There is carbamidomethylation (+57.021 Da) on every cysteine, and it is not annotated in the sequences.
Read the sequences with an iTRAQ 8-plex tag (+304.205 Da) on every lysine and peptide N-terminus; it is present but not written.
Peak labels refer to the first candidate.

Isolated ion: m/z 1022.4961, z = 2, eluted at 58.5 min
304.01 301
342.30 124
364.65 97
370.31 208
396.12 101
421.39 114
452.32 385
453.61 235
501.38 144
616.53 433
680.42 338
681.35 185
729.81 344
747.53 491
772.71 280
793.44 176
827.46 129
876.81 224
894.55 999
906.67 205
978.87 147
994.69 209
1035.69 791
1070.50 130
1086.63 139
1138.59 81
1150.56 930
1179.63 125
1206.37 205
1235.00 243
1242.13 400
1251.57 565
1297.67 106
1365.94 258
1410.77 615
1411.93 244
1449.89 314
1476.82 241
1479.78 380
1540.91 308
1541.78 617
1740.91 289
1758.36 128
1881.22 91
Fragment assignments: 747.53 y6; 894.55 y7 +F; 1138.59 y9 +ED; 1251.57 y10 +L; 1479.78 y12 +DL; 452.32 b1 +M(ox); 680.42 b3 +LD; 793.44 b4 +L; 906.67 b5 +L; 1035.69 b6 +E; 1150.56 b7 +D; 1297.67 b8 +F; 1410.77 b9 +L; 681.35 b3 13C; 1411.93 b9 13C
Peptide matches:
1. M(ox)LDLLEDFLEHEGY (99%)
Molecular formula: C85[13C]7H138N19[15N]O30S | Calculated monoisotopic mass: 2042.9814 Da | Error: -1.8 ppm | Bonds covered: 9 of 13 | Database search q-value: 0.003 | From protein: Chromodomain-helicase-DNA-binding protein 4 (Chd4, E9PU01) | Measured neutral mass: 2042.978 Da | Cleavage: one end was not made by the enzyme

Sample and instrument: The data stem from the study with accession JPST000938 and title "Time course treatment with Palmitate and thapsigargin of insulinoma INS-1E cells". Sample from Rattus rattus. Recorded for this sample: material: INS-1E insulinoma cells; strain: INS-1E. Peptides were generated by digestion with trypsin. Peptides were fragmented with CID and the spectra were recorded on LTQ Orbitrap Velos. Fragment masses are of low resolution, good to about 0.5 m/z.